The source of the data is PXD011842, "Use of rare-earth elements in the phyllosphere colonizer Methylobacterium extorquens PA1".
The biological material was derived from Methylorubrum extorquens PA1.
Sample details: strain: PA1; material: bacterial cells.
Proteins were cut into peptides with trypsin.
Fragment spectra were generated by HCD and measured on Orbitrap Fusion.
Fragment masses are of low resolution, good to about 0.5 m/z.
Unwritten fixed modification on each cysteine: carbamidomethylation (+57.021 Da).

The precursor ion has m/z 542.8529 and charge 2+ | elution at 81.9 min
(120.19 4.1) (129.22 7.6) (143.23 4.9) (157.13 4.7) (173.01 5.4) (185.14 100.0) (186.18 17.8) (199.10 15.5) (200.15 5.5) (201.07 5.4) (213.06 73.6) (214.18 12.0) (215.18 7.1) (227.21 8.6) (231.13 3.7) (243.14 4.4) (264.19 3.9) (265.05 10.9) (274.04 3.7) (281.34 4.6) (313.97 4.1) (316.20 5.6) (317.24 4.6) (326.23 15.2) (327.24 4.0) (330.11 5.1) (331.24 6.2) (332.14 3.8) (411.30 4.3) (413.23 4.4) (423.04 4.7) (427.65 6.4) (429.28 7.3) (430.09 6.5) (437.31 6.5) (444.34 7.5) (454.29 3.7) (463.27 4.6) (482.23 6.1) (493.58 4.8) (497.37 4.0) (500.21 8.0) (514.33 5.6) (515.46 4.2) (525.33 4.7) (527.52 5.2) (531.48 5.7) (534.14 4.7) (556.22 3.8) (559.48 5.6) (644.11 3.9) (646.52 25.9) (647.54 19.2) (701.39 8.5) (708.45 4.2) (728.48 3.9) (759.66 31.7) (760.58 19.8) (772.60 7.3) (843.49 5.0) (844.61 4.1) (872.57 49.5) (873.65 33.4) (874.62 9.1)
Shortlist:
1. VILLSDILAK - high
Monoisotopic mass: 1083.6903 Da | Precursor error: +0.8 ppm | Intensity explained: 55% | Bonds covered: 6 of 9 | Order not shown by the fragments: V1-I2, L8-K10
Fragment annotation:
y1-H2O: 129.22
a2: 185.14
b2: 213.06
b3: 326.23
y3: 331.24
a4: 411.30
y4: 444.34
y5: 559.48
y6: 646.52
y7: 759.66
y7 isotope: 760.58
y8: 872.57
y8 isotope: 873.65